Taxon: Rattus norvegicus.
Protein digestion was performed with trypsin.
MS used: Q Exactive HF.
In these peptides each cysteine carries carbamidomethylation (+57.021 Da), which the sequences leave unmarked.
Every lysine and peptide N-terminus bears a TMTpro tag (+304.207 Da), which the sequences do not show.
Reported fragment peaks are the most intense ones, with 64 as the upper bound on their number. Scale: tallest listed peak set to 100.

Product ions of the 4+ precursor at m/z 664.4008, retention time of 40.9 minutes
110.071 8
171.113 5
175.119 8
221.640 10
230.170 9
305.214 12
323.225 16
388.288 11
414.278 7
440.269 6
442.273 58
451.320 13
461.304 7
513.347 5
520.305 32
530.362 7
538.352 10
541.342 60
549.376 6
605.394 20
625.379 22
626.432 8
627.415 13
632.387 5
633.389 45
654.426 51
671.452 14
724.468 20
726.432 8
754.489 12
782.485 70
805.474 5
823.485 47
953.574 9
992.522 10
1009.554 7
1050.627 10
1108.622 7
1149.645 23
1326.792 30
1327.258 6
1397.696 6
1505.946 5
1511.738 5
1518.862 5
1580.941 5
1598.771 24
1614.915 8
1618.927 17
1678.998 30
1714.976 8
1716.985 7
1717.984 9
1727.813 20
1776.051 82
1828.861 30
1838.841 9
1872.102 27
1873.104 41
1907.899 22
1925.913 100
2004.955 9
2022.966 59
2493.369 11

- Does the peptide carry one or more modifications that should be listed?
  No, none to report.

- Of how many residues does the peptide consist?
  Length: 16 residues.

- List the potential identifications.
  1. HVLQPPPKPTQPTSSK, 99%

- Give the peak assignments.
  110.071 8 imm. H
171.113 5 ?
175.119 8 ?
221.640 10 b1(2+)
230.170 9 ?
305.214 12 tag ion
323.225 16 ?
388.288 11 ?
414.278 7 a1
440.269 6 b5(2+)
442.273 58 b1
451.320 13 y1
461.304 7 ?
513.347 5 a2
520.305 32 ?
530.362 7 internal PK
538.352 10 y2
541.342 60 b2
549.376 6 ?
605.394 20 ?
625.379 22 y3
626.432 8 a3
627.415 13 internal PPK
632.387 5 ?
633.389 45 ?
654.426 51 b3
671.452 14 ?
724.468 20 internal PPPK
726.432 8 y4
754.489 12 a4
782.485 70 b4
805.474 5 y5-18
823.485 47 y5
953.574 9 internal PPKPTQ
992.522 10 ?
1009.554 7 ?
1050.627 10 ?
1108.622 7 ?
1149.645 23 y8
1326.792 30 ?
1327.258 6 ?
1397.696 6 ?
1505.946 5 b8
1511.738 5 ?
1518.862 5 ?
1580.941 5 ?
1598.771 24 ?
1614.915 8 ?
1618.927 17 ?
1678.998 30 y10
1714.976 8 ?
1716.985 7 ?
1717.984 9 ?
1727.813 20 ?
1776.051 82 y11
1828.861 30 ?
1838.841 9 ?
1872.102 27 ?
1873.104 41 y12
1907.899 22 ?
1925.913 100 ?
2004.955 9 ?
2022.966 59 ?
2493.369 11 ?

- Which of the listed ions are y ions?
  y1, y2, y3, y4, y5, y8, y10, y11 and y12.

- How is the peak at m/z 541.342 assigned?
  The peak at m/z 541.342 belongs to b2, i.e. the first 2 residues (HV), charge 1+.

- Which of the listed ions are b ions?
  b1, b2, b3, b4, b5 and b8.